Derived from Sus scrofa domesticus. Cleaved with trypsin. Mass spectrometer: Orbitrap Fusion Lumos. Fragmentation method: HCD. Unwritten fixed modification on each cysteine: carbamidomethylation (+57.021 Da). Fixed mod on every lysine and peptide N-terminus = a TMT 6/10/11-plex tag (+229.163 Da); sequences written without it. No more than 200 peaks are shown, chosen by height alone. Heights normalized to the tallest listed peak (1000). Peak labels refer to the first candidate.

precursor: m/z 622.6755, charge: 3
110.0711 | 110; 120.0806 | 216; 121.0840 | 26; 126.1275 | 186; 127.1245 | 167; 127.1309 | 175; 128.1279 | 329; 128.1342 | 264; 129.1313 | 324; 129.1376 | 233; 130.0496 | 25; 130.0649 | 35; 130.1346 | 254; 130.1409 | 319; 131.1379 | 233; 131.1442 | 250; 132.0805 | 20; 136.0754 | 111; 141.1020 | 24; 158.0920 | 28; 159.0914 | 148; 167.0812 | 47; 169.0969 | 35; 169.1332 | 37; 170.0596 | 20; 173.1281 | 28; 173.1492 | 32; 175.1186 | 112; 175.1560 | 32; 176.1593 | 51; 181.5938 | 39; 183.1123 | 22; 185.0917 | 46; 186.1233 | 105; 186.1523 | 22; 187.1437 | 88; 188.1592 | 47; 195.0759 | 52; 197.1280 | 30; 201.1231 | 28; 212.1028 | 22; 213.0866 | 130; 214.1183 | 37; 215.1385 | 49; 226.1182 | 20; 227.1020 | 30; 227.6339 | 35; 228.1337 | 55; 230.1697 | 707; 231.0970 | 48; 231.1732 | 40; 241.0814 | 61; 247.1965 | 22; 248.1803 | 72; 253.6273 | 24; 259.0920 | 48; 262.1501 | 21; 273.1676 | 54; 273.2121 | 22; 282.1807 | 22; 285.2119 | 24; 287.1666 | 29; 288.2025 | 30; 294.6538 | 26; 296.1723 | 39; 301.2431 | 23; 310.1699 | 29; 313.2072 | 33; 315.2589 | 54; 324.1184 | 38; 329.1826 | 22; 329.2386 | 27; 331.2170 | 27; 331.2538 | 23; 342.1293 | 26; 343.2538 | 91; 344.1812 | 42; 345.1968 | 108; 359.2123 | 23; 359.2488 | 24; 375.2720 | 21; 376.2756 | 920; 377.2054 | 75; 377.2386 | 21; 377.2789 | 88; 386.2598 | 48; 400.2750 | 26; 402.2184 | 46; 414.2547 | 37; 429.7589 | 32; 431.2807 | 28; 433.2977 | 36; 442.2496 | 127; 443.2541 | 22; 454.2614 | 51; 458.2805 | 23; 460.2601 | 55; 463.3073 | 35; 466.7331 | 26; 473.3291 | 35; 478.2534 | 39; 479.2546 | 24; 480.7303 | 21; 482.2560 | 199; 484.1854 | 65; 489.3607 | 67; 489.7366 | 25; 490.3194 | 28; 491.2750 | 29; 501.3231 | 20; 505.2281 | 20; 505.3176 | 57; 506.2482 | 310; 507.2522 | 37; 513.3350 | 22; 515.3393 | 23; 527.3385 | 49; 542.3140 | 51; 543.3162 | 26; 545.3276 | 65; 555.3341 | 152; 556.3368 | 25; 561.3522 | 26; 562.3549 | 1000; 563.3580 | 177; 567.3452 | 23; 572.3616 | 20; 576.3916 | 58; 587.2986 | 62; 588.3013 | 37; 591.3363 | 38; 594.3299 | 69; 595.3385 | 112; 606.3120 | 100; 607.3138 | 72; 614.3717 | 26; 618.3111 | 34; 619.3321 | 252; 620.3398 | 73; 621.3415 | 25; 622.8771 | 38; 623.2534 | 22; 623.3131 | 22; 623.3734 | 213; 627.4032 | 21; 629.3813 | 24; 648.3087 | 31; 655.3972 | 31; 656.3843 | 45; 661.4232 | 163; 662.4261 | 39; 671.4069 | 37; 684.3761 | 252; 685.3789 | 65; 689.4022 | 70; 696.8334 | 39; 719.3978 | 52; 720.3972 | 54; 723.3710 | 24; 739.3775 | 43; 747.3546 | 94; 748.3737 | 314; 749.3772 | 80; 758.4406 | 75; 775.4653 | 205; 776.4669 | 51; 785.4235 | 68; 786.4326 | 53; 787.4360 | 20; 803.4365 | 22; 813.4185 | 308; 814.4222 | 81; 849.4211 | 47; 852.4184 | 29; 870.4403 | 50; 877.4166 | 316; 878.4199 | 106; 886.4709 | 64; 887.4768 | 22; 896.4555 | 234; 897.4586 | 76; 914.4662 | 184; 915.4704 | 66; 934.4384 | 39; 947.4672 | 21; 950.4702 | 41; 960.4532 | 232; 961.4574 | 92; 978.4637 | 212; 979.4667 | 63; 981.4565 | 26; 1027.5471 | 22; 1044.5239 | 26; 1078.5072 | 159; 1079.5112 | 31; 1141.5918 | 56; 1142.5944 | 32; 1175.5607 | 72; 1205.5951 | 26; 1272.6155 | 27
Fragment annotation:
562.3549  y(2)
376.2756  y(1)
230.1697  tag ion
128.1279  reporter ion
129.1313  reporter ion
130.1409  reporter ion
877.4166  b(5)
748.3737  b(4)
506.2482  b(2)
813.4185  b(5)-CH4SO
128.1342  reporter ion
130.1346  reporter ion
619.3321  b(3)
684.3761  b(4)-CH4SO
131.1442  reporter ion
131.1379  reporter ion
129.1376  reporter ion
960.4532  b(6)-H2O
978.4637  b(6)
775.4653  y(4)
126.1275  reporter ion
914.4662  b(6)-CH4SO
563.3580  y(2) M+1
127.1309  reporter ion
127.1245  reporter ion
661.4232  y(3)
555.3341  b(3)-CH4SO
159.0914  imm. W
213.0866  int(ET-H2O)
442.2496  b(2)-CH4SO
878.4199  b(5) M+1
186.1233  int(NV-CO)
961.4574  b(6)-H2O M+1
187.1437  int(TI-CO)
377.2789  y(1) M+1
814.4222  b(5)-CH4SO M+1
749.3772  b(4) M+1
377.2054  b(1)
758.4406  y(4)-NH3
620.3398  b(3) M+1
915.4704  b(6)-CH4SO M+1
545.3276  y(2)-NH3
685.3789  b(4)-CH4SO M+1
979.4667  b(6) M+1
241.0814  int(EE-H2O)
1141.5918  b(8)-CH4SO
228.1337  int(IN)
273.1676  y(2)-NH3++
776.4669  y(4) M+1
454.2614  y(9)+++
215.1385  int(TI)
259.0920  int(EE)
231.0970  int(ET)
849.4211  a(5)
344.1812  int(ETI)
950.4702  a(6)
231.1732  tag ion M+1
662.4261  y(3) M+1
478.2534  a(2)
591.3363  a(3)
214.1183  int(NV)
507.2522  b(2) M+1
1142.5944  b(8)-CH4SO M+1
197.1280  int(TI-H2O)
331.2170  y(3)++
1205.5951  b(8)
621.3415  b(3) M+2
556.3368  b(3)-CH4SO M+1
359.2488  y(1)-NH3
479.2546  a(2) M+1
1027.5471  b(7)-CH4SO
329.1826  int(TIN)
443.2541  b(2)-CH4SO M+1
Peptide candidates:
1) M[Oxidation]ELEETINVWK: 99%
Modifications: oxidation on M1; Formula: C78[13C]8H138N16[15N]2O25S; Monoisotopic mass: 1865.0010 Da; Precursor mass error: +1.9 ppm; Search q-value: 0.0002